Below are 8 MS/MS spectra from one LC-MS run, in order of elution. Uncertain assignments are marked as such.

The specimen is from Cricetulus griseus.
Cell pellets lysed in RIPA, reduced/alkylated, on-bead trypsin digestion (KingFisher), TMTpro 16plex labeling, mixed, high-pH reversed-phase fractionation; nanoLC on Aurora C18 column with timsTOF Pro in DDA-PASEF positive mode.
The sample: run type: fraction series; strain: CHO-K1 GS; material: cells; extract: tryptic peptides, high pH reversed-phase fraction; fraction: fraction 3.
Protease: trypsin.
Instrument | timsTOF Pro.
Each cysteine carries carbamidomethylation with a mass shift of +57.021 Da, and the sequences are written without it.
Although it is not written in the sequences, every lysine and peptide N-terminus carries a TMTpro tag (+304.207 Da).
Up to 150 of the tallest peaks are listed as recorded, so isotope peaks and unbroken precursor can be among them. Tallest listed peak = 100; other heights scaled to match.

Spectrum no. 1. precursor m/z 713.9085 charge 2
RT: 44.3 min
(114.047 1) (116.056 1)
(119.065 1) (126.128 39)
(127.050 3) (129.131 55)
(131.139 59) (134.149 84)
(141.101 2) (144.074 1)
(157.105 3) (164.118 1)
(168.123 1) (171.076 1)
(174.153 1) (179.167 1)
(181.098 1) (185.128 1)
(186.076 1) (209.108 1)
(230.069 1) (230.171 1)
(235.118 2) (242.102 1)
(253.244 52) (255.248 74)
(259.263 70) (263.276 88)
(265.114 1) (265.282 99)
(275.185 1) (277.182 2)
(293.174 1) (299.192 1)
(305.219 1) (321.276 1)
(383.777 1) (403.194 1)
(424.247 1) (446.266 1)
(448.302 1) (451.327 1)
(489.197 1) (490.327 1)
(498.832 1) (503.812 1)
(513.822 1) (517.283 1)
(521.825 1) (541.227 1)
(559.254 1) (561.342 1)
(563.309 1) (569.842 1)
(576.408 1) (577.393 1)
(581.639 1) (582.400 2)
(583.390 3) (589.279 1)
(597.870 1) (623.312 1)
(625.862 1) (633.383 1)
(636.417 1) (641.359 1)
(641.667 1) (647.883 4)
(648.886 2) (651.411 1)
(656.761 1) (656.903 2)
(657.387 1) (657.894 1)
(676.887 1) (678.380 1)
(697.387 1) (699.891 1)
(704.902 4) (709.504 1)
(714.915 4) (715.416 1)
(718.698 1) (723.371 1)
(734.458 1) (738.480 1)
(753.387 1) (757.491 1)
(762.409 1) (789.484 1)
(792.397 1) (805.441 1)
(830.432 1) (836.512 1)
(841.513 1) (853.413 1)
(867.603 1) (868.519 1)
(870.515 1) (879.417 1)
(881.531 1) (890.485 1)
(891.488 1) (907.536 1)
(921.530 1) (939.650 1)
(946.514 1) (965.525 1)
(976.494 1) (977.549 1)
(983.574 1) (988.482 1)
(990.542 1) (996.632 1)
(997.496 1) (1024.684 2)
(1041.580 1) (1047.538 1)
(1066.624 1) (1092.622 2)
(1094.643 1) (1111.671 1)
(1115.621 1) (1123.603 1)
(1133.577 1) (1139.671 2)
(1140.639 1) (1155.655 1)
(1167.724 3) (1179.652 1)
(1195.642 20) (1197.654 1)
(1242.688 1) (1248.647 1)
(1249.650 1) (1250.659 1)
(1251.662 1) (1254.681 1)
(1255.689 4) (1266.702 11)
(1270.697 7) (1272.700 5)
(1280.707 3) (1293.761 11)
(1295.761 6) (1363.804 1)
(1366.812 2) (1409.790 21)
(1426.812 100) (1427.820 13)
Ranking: not identified

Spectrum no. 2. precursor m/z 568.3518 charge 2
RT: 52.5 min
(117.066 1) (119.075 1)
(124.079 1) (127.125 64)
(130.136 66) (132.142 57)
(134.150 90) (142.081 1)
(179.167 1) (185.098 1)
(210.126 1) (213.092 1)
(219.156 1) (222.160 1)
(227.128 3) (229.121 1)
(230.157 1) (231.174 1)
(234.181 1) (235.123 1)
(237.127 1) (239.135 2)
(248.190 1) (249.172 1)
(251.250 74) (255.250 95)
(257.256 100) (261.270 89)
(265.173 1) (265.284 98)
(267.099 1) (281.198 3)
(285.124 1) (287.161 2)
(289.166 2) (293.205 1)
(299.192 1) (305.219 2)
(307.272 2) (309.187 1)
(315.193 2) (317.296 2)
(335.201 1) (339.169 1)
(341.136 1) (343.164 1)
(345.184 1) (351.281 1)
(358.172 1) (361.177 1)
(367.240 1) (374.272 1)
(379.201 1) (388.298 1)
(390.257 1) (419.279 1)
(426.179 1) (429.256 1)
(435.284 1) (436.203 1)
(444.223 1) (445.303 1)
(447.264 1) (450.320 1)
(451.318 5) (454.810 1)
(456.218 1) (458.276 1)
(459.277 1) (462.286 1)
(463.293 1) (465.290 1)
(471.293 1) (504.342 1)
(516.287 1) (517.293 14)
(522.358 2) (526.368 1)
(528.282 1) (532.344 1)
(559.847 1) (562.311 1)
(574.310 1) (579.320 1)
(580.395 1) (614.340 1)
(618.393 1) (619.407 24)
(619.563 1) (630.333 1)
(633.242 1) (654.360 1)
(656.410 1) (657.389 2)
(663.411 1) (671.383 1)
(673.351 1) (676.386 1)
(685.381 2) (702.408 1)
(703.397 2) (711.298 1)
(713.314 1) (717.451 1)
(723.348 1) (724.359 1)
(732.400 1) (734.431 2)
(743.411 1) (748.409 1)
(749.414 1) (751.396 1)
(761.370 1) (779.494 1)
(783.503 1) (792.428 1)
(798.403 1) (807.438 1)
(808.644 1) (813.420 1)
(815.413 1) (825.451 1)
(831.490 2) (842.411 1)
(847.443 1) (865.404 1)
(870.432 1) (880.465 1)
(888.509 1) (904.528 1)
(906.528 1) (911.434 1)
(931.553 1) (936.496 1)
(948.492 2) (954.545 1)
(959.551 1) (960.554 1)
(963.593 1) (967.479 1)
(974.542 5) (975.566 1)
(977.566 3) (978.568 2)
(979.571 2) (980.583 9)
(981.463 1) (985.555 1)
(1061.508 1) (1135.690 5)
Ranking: no reliable match

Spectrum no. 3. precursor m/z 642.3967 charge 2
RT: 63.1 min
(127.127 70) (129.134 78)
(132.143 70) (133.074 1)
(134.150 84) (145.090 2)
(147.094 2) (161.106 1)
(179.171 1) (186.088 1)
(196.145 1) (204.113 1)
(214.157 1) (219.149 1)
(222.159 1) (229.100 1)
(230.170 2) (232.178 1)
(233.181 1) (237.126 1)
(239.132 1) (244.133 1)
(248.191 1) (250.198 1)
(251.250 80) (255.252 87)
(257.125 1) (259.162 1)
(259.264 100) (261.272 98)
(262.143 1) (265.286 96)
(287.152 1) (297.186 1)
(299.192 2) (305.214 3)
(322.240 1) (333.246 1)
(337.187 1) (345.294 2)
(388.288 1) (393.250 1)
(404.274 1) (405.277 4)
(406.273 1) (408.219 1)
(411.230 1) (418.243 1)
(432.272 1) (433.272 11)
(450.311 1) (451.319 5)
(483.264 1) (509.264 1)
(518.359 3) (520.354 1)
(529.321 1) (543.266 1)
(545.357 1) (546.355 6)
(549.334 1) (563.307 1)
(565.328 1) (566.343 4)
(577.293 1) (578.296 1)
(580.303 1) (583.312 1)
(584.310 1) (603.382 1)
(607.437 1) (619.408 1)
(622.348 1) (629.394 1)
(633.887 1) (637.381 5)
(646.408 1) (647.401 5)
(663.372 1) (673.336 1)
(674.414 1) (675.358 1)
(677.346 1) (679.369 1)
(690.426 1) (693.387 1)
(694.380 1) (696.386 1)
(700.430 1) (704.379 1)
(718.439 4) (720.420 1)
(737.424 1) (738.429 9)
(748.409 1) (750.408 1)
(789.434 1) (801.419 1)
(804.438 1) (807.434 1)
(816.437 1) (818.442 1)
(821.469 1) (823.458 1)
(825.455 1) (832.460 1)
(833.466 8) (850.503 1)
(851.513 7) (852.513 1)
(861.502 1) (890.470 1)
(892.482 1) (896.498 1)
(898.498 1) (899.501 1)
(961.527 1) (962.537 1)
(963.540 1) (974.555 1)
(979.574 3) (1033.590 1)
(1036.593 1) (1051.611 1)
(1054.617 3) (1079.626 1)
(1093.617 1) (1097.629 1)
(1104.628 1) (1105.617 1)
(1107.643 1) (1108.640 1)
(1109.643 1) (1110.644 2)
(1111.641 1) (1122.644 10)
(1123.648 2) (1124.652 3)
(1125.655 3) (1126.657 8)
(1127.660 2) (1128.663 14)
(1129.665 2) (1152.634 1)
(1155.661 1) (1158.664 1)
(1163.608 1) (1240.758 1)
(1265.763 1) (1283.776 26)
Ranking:
- GALTGEK - low
Interpreted peaks: 127.127: reporter ion, 129.134: reporter ion, 132.143: reporter ion, 134.150: reporter ion, 305.214: cleaved tag, 405.277: a2+, 433.272: b2+, 451.319: y1+, 518.359: a3+, 546.355: b3+, 619.408: a4+, 629.394: b4-H2O+, 637.381: y3+, 647.401: b4+, 720.420: y4-H2O+, 738.429: y4+, 833.466: b6+, 851.513: y5+, 852.513: y5+ 13C, 1283.776: p+

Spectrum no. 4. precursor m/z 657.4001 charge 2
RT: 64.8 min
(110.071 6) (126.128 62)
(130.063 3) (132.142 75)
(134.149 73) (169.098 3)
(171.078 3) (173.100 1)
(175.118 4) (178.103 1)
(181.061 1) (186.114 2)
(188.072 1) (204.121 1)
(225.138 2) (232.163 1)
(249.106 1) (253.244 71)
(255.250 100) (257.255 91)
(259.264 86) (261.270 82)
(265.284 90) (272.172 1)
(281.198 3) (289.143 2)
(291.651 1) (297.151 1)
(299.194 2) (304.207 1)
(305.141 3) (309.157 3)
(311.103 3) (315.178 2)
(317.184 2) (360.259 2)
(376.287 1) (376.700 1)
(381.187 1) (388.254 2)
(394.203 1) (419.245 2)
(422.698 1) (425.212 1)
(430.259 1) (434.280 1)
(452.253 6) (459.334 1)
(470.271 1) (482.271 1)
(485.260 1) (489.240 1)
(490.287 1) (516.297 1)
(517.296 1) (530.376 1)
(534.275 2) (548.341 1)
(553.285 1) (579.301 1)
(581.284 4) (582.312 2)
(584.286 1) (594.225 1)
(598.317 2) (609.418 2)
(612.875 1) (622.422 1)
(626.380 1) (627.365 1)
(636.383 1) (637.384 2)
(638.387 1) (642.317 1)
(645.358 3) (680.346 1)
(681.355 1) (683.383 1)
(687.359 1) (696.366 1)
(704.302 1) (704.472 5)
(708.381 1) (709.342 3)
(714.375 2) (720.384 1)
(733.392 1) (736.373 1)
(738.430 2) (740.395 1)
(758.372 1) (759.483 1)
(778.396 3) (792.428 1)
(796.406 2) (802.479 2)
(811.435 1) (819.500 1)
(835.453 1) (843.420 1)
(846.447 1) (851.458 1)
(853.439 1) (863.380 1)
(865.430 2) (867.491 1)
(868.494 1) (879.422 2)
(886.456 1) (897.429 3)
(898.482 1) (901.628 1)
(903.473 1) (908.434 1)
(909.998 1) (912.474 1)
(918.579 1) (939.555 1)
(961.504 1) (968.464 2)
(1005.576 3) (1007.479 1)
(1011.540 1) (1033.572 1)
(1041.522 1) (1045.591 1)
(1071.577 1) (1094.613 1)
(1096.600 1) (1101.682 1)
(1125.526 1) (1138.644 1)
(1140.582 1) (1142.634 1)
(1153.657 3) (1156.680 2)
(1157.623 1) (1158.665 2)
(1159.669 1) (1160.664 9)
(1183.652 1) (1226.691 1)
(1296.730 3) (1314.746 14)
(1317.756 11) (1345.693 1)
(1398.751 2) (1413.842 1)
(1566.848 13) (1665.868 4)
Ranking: no confident match

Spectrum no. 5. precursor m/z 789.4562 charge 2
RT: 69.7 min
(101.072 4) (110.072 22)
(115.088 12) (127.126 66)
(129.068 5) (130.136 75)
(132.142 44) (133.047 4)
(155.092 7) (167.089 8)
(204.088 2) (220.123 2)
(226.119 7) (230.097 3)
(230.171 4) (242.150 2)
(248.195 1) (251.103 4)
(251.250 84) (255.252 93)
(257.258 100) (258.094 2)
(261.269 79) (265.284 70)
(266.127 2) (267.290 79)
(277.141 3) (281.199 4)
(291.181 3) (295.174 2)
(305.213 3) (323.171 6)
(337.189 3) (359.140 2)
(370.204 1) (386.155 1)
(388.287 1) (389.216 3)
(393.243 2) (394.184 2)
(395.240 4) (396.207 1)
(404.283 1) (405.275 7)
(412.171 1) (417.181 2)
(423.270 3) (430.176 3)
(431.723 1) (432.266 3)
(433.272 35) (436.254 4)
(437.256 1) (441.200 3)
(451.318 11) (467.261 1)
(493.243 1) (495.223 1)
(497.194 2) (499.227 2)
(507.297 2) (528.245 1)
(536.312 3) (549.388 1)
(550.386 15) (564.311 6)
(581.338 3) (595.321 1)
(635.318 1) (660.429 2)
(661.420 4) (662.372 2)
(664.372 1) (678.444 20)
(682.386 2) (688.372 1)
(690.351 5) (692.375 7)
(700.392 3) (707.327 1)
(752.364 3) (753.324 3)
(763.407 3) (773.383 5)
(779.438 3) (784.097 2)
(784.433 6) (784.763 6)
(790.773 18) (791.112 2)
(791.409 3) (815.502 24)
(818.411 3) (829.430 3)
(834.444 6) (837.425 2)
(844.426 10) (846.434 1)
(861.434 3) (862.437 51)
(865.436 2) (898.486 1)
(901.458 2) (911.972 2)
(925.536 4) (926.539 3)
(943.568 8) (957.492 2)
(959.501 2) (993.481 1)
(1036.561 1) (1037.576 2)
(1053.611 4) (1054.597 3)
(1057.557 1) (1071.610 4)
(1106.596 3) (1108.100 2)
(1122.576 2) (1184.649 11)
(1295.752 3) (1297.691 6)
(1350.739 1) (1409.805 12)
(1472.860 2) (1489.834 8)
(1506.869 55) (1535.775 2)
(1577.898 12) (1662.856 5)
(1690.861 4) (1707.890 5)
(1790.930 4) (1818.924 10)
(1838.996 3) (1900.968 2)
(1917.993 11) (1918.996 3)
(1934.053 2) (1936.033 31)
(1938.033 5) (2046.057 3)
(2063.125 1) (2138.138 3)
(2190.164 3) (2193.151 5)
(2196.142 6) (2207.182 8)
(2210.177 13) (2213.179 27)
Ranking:
- AMQQHVQK - low
- AMQQHQVK - very low
Interpreted peaks, taking the likeliest candidate: 101.072: immonium Q, 110.072: immonium H, 127.126: reporter ion, 130.136: reporter ion, 132.142: reporter ion, 305.213: cleaved tag, 451.318: y1+, 536.312: y6++, 660.429: y3-H2O+, 661.420: y3-NH3+, 678.444: y3+, 763.407: b4+, 815.502: y4+, 943.568: y5+, 1054.597: y6-NH3+, 1071.610: y6+, 1577.898: p+

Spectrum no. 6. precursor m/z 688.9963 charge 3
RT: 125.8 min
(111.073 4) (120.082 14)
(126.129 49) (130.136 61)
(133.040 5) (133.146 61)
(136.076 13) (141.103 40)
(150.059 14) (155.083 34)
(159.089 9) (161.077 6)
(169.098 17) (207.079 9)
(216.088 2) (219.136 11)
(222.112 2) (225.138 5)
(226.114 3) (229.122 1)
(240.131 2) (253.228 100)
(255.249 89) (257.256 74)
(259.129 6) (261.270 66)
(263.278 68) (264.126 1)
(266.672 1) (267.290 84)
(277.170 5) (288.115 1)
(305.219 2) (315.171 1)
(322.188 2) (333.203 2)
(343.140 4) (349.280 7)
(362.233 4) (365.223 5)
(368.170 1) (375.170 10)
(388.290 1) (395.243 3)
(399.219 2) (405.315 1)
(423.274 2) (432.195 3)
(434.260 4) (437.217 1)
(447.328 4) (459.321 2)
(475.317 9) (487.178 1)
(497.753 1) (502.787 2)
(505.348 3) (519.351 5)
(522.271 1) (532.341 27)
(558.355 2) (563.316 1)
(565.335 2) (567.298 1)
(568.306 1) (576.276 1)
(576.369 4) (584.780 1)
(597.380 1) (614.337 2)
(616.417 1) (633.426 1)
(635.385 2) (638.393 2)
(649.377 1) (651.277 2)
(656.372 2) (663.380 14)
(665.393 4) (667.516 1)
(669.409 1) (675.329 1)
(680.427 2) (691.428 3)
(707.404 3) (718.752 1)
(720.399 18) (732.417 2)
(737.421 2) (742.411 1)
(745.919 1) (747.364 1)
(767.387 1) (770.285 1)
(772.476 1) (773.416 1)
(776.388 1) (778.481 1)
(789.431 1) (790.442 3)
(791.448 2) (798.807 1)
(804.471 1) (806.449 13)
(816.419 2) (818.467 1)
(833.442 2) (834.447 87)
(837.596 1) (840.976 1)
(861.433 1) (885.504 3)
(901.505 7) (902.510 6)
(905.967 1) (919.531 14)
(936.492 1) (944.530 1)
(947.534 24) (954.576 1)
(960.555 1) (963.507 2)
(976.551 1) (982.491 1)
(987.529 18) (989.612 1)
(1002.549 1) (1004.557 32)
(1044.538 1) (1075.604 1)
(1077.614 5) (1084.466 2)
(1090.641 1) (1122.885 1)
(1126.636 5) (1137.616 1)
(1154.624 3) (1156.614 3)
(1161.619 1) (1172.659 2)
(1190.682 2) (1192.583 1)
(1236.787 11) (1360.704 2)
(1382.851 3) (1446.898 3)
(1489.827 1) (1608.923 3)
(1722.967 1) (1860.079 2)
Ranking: no reliable match

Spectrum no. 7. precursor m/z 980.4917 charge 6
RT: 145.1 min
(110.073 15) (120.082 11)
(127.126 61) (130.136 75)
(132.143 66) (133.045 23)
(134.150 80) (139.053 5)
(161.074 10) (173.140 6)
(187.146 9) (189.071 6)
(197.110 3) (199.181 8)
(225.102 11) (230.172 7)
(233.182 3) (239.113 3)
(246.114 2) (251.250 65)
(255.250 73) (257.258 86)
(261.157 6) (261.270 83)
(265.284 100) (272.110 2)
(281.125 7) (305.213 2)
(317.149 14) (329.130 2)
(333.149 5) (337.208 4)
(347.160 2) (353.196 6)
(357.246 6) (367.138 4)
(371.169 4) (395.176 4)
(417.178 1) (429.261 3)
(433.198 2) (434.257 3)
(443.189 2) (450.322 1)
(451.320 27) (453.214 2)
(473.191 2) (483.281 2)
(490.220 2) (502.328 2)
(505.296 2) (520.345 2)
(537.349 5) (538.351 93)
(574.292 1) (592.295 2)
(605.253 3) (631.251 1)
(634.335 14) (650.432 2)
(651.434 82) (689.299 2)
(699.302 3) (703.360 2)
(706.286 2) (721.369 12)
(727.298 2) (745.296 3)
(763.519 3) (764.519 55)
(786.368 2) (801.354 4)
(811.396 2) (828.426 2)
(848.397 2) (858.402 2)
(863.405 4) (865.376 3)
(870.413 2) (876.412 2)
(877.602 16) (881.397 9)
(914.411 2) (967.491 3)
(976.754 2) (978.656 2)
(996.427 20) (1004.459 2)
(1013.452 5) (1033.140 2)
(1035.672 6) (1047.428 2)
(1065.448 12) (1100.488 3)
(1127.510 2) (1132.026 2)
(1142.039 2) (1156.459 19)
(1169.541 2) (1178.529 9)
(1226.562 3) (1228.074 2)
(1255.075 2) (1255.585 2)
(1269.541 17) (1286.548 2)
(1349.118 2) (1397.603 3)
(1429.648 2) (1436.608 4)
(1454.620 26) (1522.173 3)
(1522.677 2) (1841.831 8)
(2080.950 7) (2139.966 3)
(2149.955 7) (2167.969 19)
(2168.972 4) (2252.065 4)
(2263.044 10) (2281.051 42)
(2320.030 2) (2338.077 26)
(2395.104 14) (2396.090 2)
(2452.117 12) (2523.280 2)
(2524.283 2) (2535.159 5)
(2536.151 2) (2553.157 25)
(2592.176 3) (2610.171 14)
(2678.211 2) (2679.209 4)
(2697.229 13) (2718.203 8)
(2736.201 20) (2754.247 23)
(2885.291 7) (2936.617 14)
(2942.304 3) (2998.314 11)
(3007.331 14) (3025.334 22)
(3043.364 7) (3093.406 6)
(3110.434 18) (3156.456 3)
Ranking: none found
Some peaks fit a peptide that may have been co-isolated: EAESCDCLQGFQLTHSLGGGTGSGMGTLLISK (4+), giving 451.320: y1+, 505.296: b2+, 538.351: y2+, 634.335: b3+, 651.434: y3+, 721.369: b4+, 764.519: y4+, 877.602: y5+, 881.397: b5+, 978.656: y6+, 996.427: b6+, 1035.672: y7+, 1156.459: b7+, 1269.541: b8+, 1397.603: b9+, 1454.620: b10+, 2080.950: b15+, 2167.969: b16+, 2281.051: b17+, 2338.077: b18+, 2395.104: b19+, 2452.117: b20+, 2553.157: b21+, 2697.229: b23+, 2754.247: b24+, 2885.291: b25+, 2942.304: b26+, 3043.364: b27+

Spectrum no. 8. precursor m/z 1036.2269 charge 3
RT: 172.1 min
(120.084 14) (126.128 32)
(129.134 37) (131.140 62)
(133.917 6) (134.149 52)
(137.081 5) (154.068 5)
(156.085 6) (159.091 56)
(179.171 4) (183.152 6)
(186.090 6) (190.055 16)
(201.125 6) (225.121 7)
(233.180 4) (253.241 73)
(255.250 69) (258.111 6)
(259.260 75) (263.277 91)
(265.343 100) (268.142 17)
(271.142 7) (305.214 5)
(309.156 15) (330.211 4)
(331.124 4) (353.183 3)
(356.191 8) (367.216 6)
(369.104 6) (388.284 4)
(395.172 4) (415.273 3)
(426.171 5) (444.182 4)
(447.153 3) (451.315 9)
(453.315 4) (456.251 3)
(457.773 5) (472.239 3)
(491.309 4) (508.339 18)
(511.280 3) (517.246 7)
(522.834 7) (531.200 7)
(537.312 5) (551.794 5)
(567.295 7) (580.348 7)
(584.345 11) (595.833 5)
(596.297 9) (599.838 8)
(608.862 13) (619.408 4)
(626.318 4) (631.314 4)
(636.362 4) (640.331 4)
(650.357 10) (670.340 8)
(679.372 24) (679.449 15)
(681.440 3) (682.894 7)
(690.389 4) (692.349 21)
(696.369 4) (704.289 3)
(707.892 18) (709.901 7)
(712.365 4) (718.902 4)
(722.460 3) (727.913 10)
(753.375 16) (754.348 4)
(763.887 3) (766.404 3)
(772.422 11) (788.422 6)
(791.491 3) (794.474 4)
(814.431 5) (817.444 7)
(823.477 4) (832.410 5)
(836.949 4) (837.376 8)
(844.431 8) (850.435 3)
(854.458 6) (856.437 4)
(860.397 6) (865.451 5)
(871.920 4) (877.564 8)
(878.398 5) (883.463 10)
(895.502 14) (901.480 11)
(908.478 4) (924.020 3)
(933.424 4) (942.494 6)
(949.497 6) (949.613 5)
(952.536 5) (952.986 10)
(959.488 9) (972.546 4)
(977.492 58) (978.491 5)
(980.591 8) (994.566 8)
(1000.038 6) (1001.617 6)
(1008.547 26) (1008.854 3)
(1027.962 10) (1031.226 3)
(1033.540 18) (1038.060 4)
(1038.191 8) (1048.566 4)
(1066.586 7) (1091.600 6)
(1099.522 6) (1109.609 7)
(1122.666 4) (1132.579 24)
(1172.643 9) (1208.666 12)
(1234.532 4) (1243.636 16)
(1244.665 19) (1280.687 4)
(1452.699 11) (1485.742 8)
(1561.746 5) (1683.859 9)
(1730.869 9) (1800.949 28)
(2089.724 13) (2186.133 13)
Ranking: no confident match